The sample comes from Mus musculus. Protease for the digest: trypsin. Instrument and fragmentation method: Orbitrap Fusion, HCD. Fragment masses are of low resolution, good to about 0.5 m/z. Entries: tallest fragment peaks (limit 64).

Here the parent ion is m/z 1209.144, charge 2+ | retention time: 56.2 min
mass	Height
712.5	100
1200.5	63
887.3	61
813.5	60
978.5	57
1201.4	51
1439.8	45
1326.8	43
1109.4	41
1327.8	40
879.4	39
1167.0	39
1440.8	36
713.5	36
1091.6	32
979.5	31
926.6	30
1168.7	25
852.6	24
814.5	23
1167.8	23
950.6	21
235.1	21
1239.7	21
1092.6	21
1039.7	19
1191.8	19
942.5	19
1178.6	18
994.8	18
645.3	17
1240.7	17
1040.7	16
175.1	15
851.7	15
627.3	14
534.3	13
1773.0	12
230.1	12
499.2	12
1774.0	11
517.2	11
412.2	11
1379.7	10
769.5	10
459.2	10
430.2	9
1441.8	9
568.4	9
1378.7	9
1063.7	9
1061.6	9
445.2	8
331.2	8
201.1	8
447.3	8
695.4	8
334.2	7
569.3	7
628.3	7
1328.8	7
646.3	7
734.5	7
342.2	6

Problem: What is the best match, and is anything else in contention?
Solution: AETQSQPHVLSAELLTPGVQGVR (firm)

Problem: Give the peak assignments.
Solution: y(1) at 175.1 | b(2) at 201.1 | y(3) at 331.2 | b(4)-H2O at 412.2 | b(4) at 430.2 | y(4) at 459.2 | b(5)-H2O at 499.2 | b(5) at 517.2 | b(6)-H2O at 627.3 | b(6) at 645.3 | b(6) isotope at 646.3 | y(7)-NH3 at 695.4 | y(7) at 712.5 | y(7) isotope at 713.5 | y(8) at 813.5 | y(8) isotope at 814.5 | b(8) at 879.4 | y(17)++ at 887.3 | y(9) at 926.6 | a(9) at 950.6 | b(9) at 978.5 | b(9) isotope at 979.5 | y(19)++ at 994.8 | y(10) at 1039.7 | y(10) isotope at 1040.7 | b(10) at 1091.6 | b(10) isotope at 1092.6 | y(21)++ at 1109.4 | y(11) at 1168.7 | b(11) at 1178.6 | precursor-H2O++ at 1200.5 | y(12) at 1239.7 | y(12) isotope at 1240.7 | y(13) at 1326.8 | y(13) isotope at 1327.8 | b(13) at 1378.7 | y(14) at 1439.8 | y(14) isotope at 1440.8 | y(17) at 1773.0 | y(17) isotope at 1774.0

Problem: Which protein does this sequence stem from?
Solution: Sickle tail protein (Skt, A2AQ25), residues 1520 to 1542 (not unique: other genes encoding it, 1).